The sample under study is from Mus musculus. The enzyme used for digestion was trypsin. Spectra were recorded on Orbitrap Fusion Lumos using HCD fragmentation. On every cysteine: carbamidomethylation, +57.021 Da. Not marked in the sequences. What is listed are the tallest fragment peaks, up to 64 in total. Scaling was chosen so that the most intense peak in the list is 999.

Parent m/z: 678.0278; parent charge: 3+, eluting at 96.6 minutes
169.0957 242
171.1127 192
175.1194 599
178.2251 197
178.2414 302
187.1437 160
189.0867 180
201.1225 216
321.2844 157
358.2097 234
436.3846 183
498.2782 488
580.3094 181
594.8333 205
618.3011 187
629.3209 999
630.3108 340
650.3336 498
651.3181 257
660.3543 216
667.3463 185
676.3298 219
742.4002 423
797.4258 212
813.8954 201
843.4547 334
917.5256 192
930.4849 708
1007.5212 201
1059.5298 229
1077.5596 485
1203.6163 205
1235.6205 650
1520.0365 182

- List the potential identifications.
  LGNTQGIISAFSTIMSVHR
Probability correct: 99%

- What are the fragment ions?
  171.1127 -> b2; 175.1194 -> y1; 189.0867 -> int(ST); 201.1225 -> int(IS); 498.2782 -> y4; 629.3209 -> y5; 667.3463 -> b7-NH3; 742.4002 -> y6; 843.4547 -> y7; 930.4849 -> y8; 1059.5298 -> y9-H2O; 1077.5596 -> y9; 1235.6205 -> y11

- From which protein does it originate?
  ATP synthase peripheral stalk subunit OSCP, mitochondrial (Atp5po, Q9DB20), residues 118 to 136.

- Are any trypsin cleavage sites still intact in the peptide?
  The peptide contains none.

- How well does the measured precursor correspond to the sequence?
  The mass error is +2.2 ppm, as the calculated m/z is 678.0263.